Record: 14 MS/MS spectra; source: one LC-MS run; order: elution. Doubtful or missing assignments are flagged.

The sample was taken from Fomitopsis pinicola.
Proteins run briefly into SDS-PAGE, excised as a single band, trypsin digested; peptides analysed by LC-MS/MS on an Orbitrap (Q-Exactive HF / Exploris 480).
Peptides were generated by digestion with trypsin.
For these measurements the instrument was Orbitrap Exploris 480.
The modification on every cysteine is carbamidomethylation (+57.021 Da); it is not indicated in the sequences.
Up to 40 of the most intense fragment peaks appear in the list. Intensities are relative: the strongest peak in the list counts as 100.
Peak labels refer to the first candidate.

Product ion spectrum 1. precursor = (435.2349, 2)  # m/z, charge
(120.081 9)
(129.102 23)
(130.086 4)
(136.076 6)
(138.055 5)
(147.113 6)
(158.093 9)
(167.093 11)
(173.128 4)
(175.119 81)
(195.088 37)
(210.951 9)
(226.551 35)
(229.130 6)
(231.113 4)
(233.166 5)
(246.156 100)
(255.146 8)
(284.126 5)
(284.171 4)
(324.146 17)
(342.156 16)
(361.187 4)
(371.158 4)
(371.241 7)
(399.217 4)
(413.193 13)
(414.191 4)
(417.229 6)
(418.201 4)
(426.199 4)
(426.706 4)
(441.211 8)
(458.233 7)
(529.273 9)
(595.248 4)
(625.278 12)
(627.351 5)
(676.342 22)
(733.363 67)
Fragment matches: no assignments
Plausible peptides: unassigned
Some peaks fit a peptide that may have been co-isolated: HGFAPDAR, 2+, precursor 435.71. Ions: 175.119 y1, 195.088 b2, 246.156 y2, 342.156 b3, 413.193 b4, 458.233 y4, 529.273 y5, 676.342 y6, 733.363 y7

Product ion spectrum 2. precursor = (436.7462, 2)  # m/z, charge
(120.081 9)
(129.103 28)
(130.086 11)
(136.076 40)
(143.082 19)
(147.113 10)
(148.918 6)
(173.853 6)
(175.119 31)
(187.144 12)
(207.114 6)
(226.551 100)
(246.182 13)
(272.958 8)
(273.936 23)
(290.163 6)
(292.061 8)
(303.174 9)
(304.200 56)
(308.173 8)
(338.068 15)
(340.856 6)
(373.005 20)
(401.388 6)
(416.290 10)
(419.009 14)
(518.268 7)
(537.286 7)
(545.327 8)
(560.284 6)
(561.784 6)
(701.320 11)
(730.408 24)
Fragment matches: 129.103 y1-H2O, 130.086 y1-NH3, 143.082 b2, 147.113 y1, 246.182 y2, 416.290 y4, 545.327 y5, 730.408 y7
Plausible peptides:
1) AAGQEGIVK	90%
Formula: C37H65N11O13 | Calculated mass: 871.4763 Da | Bonds covered: 5 of 8

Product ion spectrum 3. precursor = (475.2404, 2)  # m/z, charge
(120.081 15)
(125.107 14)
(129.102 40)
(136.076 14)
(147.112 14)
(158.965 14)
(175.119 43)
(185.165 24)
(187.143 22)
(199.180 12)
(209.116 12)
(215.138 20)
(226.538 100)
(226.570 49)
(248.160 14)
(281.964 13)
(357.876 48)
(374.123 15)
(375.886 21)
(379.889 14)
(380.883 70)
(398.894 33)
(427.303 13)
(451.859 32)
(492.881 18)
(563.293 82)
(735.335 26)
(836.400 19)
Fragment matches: 136.076 imm(Y), 175.119 y1, 187.143 a2, 215.138 b2, 563.293 y4, 735.335 y6, 836.400 y7
Plausible peptides:
1) LTGDPQYR	75%

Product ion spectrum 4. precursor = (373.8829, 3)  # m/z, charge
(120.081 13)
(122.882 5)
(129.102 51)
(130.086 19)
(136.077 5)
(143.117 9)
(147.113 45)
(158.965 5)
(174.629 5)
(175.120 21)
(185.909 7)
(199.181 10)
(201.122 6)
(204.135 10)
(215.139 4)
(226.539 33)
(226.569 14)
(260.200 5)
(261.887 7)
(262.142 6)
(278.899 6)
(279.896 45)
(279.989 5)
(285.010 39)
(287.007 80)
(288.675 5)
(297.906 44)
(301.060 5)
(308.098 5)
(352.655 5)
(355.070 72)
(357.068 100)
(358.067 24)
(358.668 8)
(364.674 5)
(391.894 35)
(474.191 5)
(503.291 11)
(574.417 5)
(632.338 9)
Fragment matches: no assignments
Plausible peptides: unidentified

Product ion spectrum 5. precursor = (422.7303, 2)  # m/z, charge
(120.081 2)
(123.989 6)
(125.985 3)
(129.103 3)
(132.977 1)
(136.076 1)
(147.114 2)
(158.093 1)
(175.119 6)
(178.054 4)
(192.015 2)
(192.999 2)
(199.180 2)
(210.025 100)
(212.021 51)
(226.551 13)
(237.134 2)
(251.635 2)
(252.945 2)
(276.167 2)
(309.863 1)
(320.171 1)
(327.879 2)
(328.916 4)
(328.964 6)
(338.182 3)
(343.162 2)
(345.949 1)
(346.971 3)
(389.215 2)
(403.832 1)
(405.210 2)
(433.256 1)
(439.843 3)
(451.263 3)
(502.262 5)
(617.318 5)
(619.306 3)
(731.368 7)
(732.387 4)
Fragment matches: 158.093 y1-NH3, 175.119 y1, 343.162 b3, 389.215 y3, 617.318 y5, 731.368 y6
Plausible peptides:
1) INDLVDR	80%

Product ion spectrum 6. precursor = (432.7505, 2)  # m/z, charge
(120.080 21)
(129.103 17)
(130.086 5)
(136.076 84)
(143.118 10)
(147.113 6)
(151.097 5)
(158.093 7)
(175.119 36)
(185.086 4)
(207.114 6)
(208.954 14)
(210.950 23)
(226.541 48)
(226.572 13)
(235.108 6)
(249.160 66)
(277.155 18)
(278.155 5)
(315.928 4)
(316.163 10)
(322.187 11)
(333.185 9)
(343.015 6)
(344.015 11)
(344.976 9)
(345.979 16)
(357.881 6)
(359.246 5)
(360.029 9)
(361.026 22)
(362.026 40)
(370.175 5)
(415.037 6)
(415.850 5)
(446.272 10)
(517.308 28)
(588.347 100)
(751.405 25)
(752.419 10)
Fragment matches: no assignments
Plausible peptides: unassigned

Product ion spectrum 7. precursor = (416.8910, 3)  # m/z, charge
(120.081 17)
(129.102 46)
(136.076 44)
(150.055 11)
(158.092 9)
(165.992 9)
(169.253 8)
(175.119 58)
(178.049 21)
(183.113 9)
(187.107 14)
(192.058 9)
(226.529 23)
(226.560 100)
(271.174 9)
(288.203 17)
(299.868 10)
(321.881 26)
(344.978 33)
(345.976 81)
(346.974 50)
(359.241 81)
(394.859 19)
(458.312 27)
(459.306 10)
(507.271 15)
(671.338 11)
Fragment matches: no assignments
Plausible peptides: unknown

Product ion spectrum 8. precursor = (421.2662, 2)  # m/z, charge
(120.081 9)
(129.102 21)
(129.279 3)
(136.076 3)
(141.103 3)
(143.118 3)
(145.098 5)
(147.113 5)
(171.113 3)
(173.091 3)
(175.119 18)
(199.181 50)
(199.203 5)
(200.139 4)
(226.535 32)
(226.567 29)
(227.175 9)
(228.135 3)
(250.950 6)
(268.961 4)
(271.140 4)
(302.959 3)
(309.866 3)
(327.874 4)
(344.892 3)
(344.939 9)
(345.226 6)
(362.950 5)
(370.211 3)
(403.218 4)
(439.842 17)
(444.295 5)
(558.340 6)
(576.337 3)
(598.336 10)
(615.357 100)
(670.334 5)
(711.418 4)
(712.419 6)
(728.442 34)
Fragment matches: 143.118 internal-LG-CO, 171.113 internal-LG, 175.119 y1, 199.181 a2, 227.175 b2, 271.140 internal-GNV, 345.226 y3, 370.211 internal-GNVV, 444.295 y4, 558.340 y5, 598.336 y6-NH3, 615.357 y6, 711.418 y7-NH3, 728.442 y7
Plausible peptides:
1) ILGNVVAR	98%
Formula: C37H68N12O10 | Calculated mass: 840.5181 Da | Bonds covered: 6 of 7

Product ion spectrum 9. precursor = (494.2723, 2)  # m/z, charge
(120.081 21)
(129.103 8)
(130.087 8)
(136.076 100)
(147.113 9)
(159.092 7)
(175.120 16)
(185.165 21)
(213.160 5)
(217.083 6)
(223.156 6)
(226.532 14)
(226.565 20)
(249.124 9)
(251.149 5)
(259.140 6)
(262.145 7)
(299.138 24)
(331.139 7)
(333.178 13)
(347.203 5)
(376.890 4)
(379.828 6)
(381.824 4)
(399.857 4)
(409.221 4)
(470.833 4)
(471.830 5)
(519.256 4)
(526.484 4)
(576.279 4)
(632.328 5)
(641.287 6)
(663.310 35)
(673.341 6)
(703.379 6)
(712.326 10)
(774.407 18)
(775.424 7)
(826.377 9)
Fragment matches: 129.103 y1-H2O, 130.087 y1-NH3, 147.113 y1, 159.092 imm(W), 333.178 y3, 519.256 y4
Plausible peptides:
1) KPSRWADK	50%

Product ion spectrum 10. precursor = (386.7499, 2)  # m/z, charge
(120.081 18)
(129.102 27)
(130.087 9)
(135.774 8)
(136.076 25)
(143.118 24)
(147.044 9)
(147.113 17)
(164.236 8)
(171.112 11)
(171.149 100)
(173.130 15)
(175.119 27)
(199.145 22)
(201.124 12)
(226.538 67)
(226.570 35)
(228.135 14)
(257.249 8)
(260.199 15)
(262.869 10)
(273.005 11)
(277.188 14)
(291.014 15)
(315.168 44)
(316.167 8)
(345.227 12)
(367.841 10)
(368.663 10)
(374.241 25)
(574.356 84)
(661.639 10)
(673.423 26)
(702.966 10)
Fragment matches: 129.102 y1-H2O, 130.087 y1-NH3, 147.113 y1, 171.149 a2, 199.145 b2, 260.199 y2, 315.168 internal-SIN, 374.241 y3, 574.356 y5, 673.423 y6
Plausible peptides:
1) VVSINLK	85%
Formula: C35H65N9O10 | Calculated mass: 771.4854 Da | Bonds covered: 5 of 6

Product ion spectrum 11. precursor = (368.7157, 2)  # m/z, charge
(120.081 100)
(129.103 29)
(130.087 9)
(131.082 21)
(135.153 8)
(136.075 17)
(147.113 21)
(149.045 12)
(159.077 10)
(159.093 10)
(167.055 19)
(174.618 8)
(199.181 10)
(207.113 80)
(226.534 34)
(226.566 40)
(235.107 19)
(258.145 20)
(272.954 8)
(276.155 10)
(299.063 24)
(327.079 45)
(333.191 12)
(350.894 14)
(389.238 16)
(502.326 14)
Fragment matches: no assignments
Plausible peptides: unknown

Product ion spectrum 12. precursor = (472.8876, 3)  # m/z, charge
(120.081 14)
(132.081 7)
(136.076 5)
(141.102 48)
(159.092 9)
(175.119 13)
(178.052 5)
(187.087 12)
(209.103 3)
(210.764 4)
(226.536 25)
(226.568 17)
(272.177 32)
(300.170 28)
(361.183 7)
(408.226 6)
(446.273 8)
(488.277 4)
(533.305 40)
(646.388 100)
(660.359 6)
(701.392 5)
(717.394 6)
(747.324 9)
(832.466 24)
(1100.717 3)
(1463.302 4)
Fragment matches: no assignments
Plausible peptides: unassigned

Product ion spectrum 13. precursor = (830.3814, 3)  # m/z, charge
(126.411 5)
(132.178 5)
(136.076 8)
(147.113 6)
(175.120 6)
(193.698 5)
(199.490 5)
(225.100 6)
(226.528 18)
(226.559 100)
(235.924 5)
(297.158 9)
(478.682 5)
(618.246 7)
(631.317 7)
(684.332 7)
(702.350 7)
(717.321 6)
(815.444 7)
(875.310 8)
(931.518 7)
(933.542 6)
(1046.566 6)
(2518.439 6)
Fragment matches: no assignments
Plausible peptides: unknown

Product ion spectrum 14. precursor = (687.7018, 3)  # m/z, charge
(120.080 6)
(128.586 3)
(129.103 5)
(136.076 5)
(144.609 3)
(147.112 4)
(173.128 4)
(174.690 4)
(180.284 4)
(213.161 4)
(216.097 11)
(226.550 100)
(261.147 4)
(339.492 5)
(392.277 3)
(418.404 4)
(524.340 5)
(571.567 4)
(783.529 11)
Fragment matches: no assignments
Plausible peptides: none found